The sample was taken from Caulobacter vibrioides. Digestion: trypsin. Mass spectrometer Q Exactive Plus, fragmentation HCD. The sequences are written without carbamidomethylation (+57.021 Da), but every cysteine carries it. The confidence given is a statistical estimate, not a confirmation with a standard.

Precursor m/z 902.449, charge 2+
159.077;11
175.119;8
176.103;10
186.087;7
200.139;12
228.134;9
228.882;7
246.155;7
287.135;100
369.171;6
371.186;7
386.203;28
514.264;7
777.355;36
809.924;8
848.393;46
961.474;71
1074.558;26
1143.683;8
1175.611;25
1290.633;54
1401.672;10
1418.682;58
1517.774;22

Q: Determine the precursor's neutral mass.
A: The value is 1802.883 Da, the product of (m/z − 1.00728) and 2.

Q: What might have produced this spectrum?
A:
1) TGQVQDTLLACLEEAR (0.99)

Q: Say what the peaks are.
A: [(175.119, "y(1)+"), (246.155, "y(2)+"), (777.355, "y(6)+"), (848.393, "y(7)+"), (961.474, "y(8)+"), (1074.558, "y(9)+"), (1175.611, "y(10)+"), (1290.633, "y(11)+"), (1418.682, "y(12)+"), (1517.774, "y(13)+"), (159.077, "b(2)+"), (287.135, "b(3)+"), (386.203, "b(4)+"), (514.264, "b(5)+"), (1401.672, "y(12)-NH3+"), (369.171, "b(4)-NH3+"), (186.087, "GQ internal"), (200.139, "QV-CO internal"), (228.134, "QV internal")]

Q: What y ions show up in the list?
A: y1, y2, y6, y7, y8, y9, y10, y11, y12 and y13.

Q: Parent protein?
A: Erythromycin esterase family protein (CCNA_00910, A0A0H3C6M4), residues 193 to 208.